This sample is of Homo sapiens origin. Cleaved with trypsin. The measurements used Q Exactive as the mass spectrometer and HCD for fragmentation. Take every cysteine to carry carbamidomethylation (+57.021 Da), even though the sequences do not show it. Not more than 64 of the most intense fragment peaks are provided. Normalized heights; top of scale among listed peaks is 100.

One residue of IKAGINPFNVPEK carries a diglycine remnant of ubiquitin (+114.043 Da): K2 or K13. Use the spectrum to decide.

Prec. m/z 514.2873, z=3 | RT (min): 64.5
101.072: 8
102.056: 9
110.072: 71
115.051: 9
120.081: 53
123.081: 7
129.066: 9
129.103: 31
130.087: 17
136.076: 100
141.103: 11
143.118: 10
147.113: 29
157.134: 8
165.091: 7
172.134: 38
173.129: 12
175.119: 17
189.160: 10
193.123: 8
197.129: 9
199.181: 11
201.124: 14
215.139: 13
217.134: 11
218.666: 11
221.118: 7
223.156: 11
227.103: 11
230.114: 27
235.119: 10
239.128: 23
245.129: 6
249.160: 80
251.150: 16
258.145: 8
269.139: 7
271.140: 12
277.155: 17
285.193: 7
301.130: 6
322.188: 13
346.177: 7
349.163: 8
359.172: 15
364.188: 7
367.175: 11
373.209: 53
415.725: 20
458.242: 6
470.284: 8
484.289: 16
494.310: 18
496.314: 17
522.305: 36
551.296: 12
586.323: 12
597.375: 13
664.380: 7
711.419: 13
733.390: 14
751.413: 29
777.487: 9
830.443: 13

Compatible with y1 at 147.113, y3 at 373.209 and y7^2 at 415.725: K2. Not compatible: K13. It is on K2, making the peptide IK[GG]AGINPFNVPEK.

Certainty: 99%
Annotated peaks:
| m/z | ion |
|---|---|
| 102.056 | E immonium |
| 120.081 | F immonium |
| 129.103 | y1-18 |
| 130.087 | y1-17 |
| 147.113 | y1 |
| 258.145 | y2-18 |
| 359.172 | NPF internal |
| 373.209 | y3 |
| 415.725 | y7^2 |
| 458.242 | PFNV internal |
| 484.289 | b4 |
| 586.323 | y5 |
| 597.375 | b5 |
| 711.419 | b6 |
| 733.390 | y6 |
| 830.443 | y7 |